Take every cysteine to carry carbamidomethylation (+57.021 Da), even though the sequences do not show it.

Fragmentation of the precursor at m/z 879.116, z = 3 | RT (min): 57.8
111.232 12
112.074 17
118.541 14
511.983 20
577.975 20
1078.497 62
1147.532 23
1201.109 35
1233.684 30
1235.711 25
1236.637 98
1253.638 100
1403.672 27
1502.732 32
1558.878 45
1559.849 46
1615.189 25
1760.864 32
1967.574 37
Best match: FAKM(+15.99)PDEPEEPVVAVSSPAVPPPTK (90%)
Mods: oxidation on M4 | Formula: C119H187N27O38S | Calculated monoisotopic mass: 2634.3251 Da | Matched intensity: 57% | Protein: Bromodomain-containing protein 4 (BRD4, O60885) | Location: 454-478 | Protein's organism: Homo sapiens
Fragment ions: 1078.50 -> c9; 1201.11 -> z23^2+; 1236.64 -> z24^2+; 1253.64 -> c24^2+; 1403.67 -> c12; 1502.73 -> c13; 1558.88 -> z16

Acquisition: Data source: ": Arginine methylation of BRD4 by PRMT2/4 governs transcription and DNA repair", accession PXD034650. Sampled organism(s): Homo sapiens. The study asks how PRMT2/4-mediated arginine methylation regulates BRD4 in transcription and DNA repair. Myc-BRD4 expressed in HEK293T cells was immunoprecipitated, gel-separated and digested to map arginine methylation sites by LC-MS/MS. Recorded for this sample: strain: HEK293T; material: Myc-BRD4 immunoprecipitate gel band; genotype: overexpression of Myc-BRD4. The protease used was trypsin. Measured on Orbitrap Fusion Lumos (ETD).